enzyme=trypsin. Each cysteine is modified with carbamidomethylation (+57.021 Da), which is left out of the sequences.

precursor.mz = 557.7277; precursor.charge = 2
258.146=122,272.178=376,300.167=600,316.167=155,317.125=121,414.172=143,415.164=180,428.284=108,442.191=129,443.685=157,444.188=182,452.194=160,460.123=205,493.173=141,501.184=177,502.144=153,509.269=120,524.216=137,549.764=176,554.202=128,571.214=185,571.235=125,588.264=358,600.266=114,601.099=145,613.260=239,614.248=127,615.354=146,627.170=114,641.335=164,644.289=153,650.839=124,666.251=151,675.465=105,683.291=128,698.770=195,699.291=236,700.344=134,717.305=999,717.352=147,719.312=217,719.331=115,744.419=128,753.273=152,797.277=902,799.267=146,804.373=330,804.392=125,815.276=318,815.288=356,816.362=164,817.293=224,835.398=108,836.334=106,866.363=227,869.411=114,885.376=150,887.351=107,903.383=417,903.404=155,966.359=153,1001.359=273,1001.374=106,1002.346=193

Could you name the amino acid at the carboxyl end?
Lysine (K)

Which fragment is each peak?
y5 = 571.214, y7 +ED = 815.276, y8 +W = 1001.359, y8^2 = 501.184, b2 +LW = 300.167, y2-18 = 258.146, y6-98 = 588.264, y7-98 = 717.305, y7-18 = 797.277, y8-98 = 903.383, y8-98^2 = 452.194, b5-98 = 613.260, a2 = 272.178

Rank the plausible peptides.
LWEDS[Phospho]AGEK
Match confidence: 99%

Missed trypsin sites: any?
None.

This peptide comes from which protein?
Protein polybromo-1 (PBRM1, Q86U86), residues 983 to 991.